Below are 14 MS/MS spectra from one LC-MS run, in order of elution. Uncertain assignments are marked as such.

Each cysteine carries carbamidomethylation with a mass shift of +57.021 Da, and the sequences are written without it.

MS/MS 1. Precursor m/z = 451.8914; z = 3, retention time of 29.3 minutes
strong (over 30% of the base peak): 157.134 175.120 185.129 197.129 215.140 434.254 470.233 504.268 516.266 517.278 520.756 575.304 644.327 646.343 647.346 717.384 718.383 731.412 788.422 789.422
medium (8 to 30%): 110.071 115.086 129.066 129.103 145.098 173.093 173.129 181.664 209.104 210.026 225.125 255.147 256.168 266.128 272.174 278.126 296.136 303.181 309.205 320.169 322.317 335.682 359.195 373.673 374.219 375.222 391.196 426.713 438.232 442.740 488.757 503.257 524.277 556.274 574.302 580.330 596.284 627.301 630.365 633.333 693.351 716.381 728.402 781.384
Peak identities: {"y1 +R": 175.120, "y2 +P": 272.174, "y4 +PM[Oxidation]": 516.266, "y5 +Q": 644.327, "y6 +H": 781.384, "y6++": 391.196, "y7++ +A": 426.713, "y8++ +S": 470.233, "y9++ +T": 520.756, "y10++ +A": 556.274, "y2-NH3": 255.147, "y5-NH3": 627.301, "y6-CH4SO": 717.384, "y6-CH4SO++": 359.195, "y7-CH4SO": 788.422, "y8-CH4SO++": 438.232, "y9-CH4SO++": 488.757, "y10-CH4SO++": 524.277, "b2-H2O": 225.125, "a2": 215.140, "internal SAH-H2O": 278.126, "internal SAH": 296.136, "immonium H": 110.071}
Possible peptides:
* ELATSAHQPM[Oxidation]PR (prob. 99%)
Theoretical neutral mass: 1352.6507 Da; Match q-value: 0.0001
Probably mixed in: LAAAAEAAGR (2+), giving b2 185.129, b3 256.168, y3 303.181, y4 374.219, y6 574.302

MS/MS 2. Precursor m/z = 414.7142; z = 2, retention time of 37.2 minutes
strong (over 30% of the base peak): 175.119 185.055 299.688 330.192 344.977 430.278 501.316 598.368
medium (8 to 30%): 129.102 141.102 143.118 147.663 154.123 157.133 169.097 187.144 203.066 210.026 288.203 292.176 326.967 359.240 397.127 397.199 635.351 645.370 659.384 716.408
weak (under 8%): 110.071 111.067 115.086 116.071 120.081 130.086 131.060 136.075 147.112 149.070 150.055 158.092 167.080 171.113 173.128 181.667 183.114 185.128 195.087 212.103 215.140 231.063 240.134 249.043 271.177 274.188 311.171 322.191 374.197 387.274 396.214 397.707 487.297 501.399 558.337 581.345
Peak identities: {"y1 +R": 175.119, "y2 +I": 288.203, "y3 +A": 359.240, "y4 +A": 430.278, "y5 +A": 501.316, "y6 +P": 598.368, "y6++": 299.688, "b2 +DD": 231.063, "y1-NH3": 158.092, "y2-NH3": 271.177, "y6-NH3": 581.345, "a2": 203.066, "internal PAA": 240.134, "internal PAAA": 311.171}
Possible peptides:
* DDPAAAIR (prob. 99%)
Theoretical neutral mass: 827.4137 Da; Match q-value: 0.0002

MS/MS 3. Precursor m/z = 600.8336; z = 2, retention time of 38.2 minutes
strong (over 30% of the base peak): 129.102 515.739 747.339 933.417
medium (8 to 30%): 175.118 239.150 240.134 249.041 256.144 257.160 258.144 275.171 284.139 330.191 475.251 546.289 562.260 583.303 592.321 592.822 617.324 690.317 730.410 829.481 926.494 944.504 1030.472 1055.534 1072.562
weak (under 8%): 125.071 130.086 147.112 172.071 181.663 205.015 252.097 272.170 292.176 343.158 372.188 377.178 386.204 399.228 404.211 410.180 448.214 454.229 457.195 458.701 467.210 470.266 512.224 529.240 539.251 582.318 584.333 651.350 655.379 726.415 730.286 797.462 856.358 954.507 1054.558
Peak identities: {"y1 +K": 147.112, "y2 +Q": 275.171, "y3 +E": 404.211, "y4 +A": 475.251, "y5 +A": 546.289, "y6 +A": 617.324, "y7 +L": 730.410, "y8 +V": 829.481, "y9 +D": 944.504, "y10 +Q": 1072.562, "b2 +KQ": 257.160, "b3 +D": 372.188, "b5 +VL": 584.333, "b6 +A": 655.379, "b7 +A": 726.415, "b8++ +A": 399.228, "b9 +E": 926.494, "b10 +Q": 1054.558, "y1-H2O": 129.102, "y1-NH3": 130.086, "y2-NH3": 258.144, "y3-H2O": 386.204, "y10-NH3": 1055.534, "b2-H2O": 239.150, "b2-NH3": 240.134, "b4-NH3": 454.229, "precursor-NH3++": 592.321, "internal QDV": 343.158, "precursor-NH3++ M+1": 592.822}
Possible peptides:
* KQDVLAAAEQK (prob. 99%)
Theoretical neutral mass: 1199.6510 Da; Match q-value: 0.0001
Probably mixed in: GNPWGQNASDR (2+), giving b2 172.071, y1 175.118, y3 377.178, y4 448.214, b5 512.224, y5 562.260, y6 690.317, y7 747.339, y8 933.417, y9 1030.472

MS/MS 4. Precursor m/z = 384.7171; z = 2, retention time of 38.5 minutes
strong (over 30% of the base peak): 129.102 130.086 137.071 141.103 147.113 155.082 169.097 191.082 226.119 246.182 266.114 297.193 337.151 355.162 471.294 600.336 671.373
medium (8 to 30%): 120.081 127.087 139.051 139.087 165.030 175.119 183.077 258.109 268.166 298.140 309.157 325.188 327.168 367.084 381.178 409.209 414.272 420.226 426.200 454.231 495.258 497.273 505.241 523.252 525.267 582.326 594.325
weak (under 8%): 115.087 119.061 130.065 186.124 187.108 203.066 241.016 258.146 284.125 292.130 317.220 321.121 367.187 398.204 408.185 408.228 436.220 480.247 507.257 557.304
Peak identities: {"y1 +K": 147.113, "y4 +GLP": 414.272, "y6 +DA": 600.336, "y7 +A": 671.373, "b2 +PA": 169.097, "b3 +D": 284.125, "b4 +A": 355.162, "b6 +GL": 525.267, "y1-H2O": 129.102, "y1-NH3": 130.086, "y6-H2O": 582.326, "b3-H2O": 266.114, "b4-H2O": 337.151, "b6-H2O": 507.257, "a2": 141.103, "a4": 327.168, "a6": 497.273, "internal ADA": 258.109, "internal GLP": 268.166}
Possible peptides:
* PADAGLPK (prob. 85%)
Theoretical neutral mass: 767.4178 Da

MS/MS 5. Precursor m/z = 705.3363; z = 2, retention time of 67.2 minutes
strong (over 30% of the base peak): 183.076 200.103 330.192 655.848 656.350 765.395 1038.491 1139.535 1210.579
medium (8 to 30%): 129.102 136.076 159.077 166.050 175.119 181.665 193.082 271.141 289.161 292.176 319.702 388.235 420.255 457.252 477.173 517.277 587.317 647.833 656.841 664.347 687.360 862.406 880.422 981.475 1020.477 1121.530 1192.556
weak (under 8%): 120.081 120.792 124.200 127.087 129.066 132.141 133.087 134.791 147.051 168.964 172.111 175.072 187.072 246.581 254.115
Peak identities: {"y1 +R": 175.119, "y2 +N": 289.161, "y3 +V": 388.235, "y4 +E": 517.277, "y5 +F": 664.347, "y6 +T": 765.395, "y7 +D": 880.422, "y8 +T": 981.475, "y9 +G": 1038.491, "y10 +T": 1139.535, "y11 +A": 1210.579, "b2 +AQ": 200.103, "b3 +A": 271.141, "b11": 1121.530, "y7-H2O": 862.406, "y9-H2O": 1020.477, "y11-H2O": 1192.556, "b2-NH3": 183.076, "b3-NH3": 254.115, "a2": 172.111, "internal TG": 159.077, "immonium F": 120.081}
Possible peptides:
* AQATGTDTFEVNR (prob. 99%)
Theoretical neutral mass: 1408.6583 Da; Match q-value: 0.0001

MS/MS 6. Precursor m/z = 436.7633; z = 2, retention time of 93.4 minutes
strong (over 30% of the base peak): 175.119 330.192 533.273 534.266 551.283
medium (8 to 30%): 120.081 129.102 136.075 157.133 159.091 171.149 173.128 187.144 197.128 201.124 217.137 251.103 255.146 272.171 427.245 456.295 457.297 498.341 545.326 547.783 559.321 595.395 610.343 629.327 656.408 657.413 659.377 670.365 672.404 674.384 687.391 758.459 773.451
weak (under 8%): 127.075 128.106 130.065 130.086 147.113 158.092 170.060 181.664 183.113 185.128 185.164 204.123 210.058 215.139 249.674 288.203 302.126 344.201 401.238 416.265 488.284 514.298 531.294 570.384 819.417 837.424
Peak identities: {"y1 +R": 175.119, "y4 +EIA": 488.284, "y5 +A": 559.321, "y6 +L": 672.404, "y7 +T": 773.451, "b2 +VT": 201.124, "y1-NH3": 158.092, "b2-H2O": 183.113, "a2": 173.128}
Possible peptides:
* VTLAEIAR (prob. 90%)
Theoretical neutral mass: 871.5127 Da; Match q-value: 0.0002

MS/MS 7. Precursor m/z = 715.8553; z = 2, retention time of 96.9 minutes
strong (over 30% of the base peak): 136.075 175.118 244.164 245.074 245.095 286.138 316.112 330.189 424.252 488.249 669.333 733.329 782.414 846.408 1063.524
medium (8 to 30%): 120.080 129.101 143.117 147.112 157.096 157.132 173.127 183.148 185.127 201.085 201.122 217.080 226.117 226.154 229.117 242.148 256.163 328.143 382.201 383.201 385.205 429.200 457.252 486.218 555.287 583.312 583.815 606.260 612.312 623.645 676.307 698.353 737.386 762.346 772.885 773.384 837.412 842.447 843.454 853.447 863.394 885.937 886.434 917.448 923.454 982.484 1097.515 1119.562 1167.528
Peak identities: {"y1 +K": 147.112, "y2 +P": 244.164, "y4 +PM[Oxidation]": 488.249, "y6 +GM": 676.307, "y7 +G": 733.329, "y8 +L": 846.408, "y9 +A": 917.448, "b2 +VG": 157.096, "b4 +ID": 385.205, "y2-H2O": 226.154, "y4-CH4SO": 424.252, "y5-CH4SO": 555.287, "y6-CH4SO": 612.312, "y7-CH4SO": 669.333, "y8-CH4SO": 782.414, "y9-CH4SO": 853.447, "y11-CH4SO": 1097.515, "b8-H2O": 737.386, "a2": 129.101, "internal ALG": 242.148, "internal GID": 286.138, "internal DEA": 316.112}
Possible peptides:
* VGIDEALGGMPM[Oxidation]PK (prob. 99%)
Theoretical neutral mass: 1429.6945 Da; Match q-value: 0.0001

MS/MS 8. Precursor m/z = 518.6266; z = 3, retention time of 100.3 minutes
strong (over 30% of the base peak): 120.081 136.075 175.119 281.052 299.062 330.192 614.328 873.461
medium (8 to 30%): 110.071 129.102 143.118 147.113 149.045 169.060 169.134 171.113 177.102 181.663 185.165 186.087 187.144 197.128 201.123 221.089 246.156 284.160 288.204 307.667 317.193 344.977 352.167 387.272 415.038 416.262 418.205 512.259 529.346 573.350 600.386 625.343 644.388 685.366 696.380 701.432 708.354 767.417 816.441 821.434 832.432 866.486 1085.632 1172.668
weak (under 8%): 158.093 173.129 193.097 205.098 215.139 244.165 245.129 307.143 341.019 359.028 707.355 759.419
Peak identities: {"y1 +R": 175.119, "y2 +A": 246.156, "y3 +A": 317.193, "y4 +V": 416.262, "y5 +L": 529.346, "y6 +A": 600.386, "y7 +T": 701.432, "y11": 1085.632, "y12 +S": 1172.668, "b2 +GQ": 186.087, "b2-NH3": 169.060, "a2": 158.093}
Possible peptides:
* GQPVSPSTVTALVAAR (prob. 99%)
Theoretical neutral mass: 1552.8573 Da; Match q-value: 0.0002

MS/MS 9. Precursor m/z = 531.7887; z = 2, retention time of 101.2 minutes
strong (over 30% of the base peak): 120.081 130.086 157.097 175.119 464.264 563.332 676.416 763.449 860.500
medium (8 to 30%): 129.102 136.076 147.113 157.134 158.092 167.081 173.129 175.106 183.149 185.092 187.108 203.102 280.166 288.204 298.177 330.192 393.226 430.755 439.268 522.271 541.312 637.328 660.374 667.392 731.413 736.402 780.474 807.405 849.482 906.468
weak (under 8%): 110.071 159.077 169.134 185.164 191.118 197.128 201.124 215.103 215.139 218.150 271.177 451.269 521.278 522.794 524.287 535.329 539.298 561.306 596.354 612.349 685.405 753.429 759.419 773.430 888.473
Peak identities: {"y1 +R": 175.119, "y4 +AFE": 522.271, "y7 +VAD": 807.405, "y8 +V": 906.468, "b5": 541.312, "b6 +A": 612.349, "b7 +F": 759.419, "b8 +E": 888.473, "y1-NH3": 158.092, "b5-NH3": 524.287, "immonium F": 120.081}
Possible peptides:
* RVVADAFER (prob. 99%)
Theoretical neutral mass: 1061.5618 Da; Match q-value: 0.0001
Probably mixed in: TTPSIVAFAR (2+), giving b2 203.102, y3 393.226, y4 464.264, y5 563.332, y6 676.416, y7 763.449, y8 860.500

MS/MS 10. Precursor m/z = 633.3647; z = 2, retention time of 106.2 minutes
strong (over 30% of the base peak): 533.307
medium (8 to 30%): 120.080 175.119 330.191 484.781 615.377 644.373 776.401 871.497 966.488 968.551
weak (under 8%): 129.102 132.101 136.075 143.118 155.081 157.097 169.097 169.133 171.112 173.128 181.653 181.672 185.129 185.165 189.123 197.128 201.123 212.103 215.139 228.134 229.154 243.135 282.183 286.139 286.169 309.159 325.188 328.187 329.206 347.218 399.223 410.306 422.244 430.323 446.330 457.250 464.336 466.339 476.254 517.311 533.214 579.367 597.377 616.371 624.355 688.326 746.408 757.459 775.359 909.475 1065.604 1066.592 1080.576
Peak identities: {"y1 +R": 175.119, "y6": 644.373, "y7 +I": 757.459, "y8 +N": 871.497, "y9 +P": 968.551, "y9++": 484.781, "y10 +P": 1065.604, "y10++": 533.307, "b2 +LS": 201.123, "a2": 173.128, "precursor-H2O++": 624.355, "internal LA": 185.129, "internal PN": 212.103, "internal NI": 228.134, "internal PNI": 325.188}
Possible peptides:
* LSPPNIGEVLAR (prob. 99%)
Theoretical neutral mass: 1264.7139 Da; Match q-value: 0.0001
Probably mixed in: AVDLVLVAVNQSPDVSDR (3+), giving b2 171.112, b3 286.139, b4 399.223, y6 688.326, y7 775.359

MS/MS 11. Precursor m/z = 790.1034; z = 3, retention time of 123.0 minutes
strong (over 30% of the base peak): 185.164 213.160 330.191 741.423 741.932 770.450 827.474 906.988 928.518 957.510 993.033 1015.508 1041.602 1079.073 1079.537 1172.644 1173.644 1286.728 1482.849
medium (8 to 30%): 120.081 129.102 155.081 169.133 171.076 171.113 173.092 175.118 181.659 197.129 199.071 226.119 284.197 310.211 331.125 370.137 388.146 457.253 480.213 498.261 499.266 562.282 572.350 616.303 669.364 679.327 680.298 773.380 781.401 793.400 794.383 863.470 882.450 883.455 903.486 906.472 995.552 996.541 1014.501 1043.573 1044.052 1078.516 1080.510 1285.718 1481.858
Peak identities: {"y5": 572.350, "y7 +PT": 770.450, "y8 +G": 827.474, "y9 +T": 928.518, "y10 +L": 1041.602, "y11 +M": 1172.644, "y12 +I": 1285.718, "y14 +PV": 1481.858, "y14++": 741.423, "b2 +IV": 213.160, "b3 +A": 284.197, "y1-H2O": 129.102, "a2": 185.164, "internal PVI": 310.211, "internal SGAD": 331.125, "y11 M+1": 1173.644}
Possible peptides:
* IVATATSGADPVIMLTGPTPATRK (prob. 90%)
Theoretical neutral mass: 2367.2832 Da; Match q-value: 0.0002

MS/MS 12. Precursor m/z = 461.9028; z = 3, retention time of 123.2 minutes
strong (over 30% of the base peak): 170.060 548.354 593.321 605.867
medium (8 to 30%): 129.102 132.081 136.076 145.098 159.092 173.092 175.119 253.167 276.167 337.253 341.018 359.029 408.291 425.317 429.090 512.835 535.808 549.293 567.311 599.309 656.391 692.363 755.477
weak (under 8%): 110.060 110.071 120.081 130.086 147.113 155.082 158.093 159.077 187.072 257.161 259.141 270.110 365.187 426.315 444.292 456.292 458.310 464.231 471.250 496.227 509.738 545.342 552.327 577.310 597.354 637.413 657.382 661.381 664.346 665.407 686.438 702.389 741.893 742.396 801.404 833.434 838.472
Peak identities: {"y1 +K": 147.113, "y3 +M[Oxidation]A": 365.187, "y4 +M": 496.227, "y10++": 599.309, "y1-H2O": 129.102, "y1-NH3": 130.086, "y10-CH4SO++": 567.311, "immonium Y": 136.076, "immonium W": 159.092}
Possible peptides:
* WLRPTAYMM[Oxidation]AK (prob. 80%)
* WLRPTAYM[Oxidation]MAK (prob. 10%)

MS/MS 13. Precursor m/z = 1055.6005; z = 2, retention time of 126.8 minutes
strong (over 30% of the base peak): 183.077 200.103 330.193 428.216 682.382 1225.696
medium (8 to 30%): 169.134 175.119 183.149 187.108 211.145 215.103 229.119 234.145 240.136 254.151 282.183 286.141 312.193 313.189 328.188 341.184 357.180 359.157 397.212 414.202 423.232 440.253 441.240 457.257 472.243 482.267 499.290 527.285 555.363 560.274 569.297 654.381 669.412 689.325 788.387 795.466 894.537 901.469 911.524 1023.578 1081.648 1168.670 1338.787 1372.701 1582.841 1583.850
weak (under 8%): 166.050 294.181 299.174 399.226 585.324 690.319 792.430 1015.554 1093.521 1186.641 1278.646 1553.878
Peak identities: {"y1 +R": 175.119, "y5": 555.363, "y6 +N": 669.412, "y8 +LE": 911.524, "y10 +GI": 1081.648, "y11 +S": 1168.670, "y12 +G": 1225.696, "y13 +L": 1338.787, "y15 +NT": 1553.878, "b3-H2O": 240.136, "b4-H2O": 341.184, "b5-H2O": 440.253}
Possible peptides:
* GTVTVVNTLGSGILENPGLLR (prob. 90%)
Theoretical neutral mass: 2109.1794 Da; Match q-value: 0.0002
Probably mixed in: AQIDVPLTEQLIVEYYSK (2+), giving b2 200.103, y2 234.145, b3 313.189, y3 397.212, b4 428.216, b5 527.285, y4 560.274, y6 788.387, y7 901.469, y11 1372.701, y13 1582.841

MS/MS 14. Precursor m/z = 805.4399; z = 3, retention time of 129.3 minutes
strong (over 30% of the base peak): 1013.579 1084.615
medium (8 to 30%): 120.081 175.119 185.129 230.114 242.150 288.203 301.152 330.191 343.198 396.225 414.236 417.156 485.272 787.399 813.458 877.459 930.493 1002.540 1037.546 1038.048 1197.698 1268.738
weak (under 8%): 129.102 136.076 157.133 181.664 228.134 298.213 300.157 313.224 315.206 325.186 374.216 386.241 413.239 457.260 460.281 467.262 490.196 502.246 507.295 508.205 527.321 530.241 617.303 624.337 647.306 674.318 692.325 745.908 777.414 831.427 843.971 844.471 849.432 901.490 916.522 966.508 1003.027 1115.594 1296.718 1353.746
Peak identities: {"y1 +R": 175.119, "y3 +AQ": 374.216, "y5 +QD": 617.303, "y7 +TL": 831.427, "y8 +V": 930.493, "y12": 1296.718, "y13 +G": 1353.746, "y14++ +H": 745.908, "y16++ +PV": 843.971, "y18++ +MN": 966.508, "y20++ +AA": 1037.546, "y22++ +GV": 1115.594, "b2 +LA": 185.129, "b3 +G": 242.150, "a2": 157.133, "y16++ M+1": 844.471, "y20++ M+1": 1038.048}
Possible peptides:
* LAGVAAMNPVHGPGLVVTLQDAQR (prob. 99%)
Theoretical neutral mass: 2413.2900 Da; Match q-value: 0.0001
Probably mixed in: SAAIAIAPGPFVIDIR (2+), giving b3 230.114, y2 288.203, b4 343.198, b5 414.236, b6 527.321, y8 916.522, y9 1013.579, y10 1084.615, y11 1197.698, y12 1268.738

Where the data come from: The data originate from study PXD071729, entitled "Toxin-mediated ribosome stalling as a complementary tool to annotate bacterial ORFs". Taxonomy: Mycobacterium tuberculosis H37Rv. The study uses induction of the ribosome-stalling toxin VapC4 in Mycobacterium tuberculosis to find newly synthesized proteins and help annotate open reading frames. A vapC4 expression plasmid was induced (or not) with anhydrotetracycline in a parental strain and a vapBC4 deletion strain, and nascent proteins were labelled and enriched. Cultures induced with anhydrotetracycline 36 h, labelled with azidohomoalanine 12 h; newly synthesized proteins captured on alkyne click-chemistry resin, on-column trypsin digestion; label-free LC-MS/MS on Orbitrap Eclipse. The digest was prepared with trypsin. Spectrometer: Orbitrap Eclipse.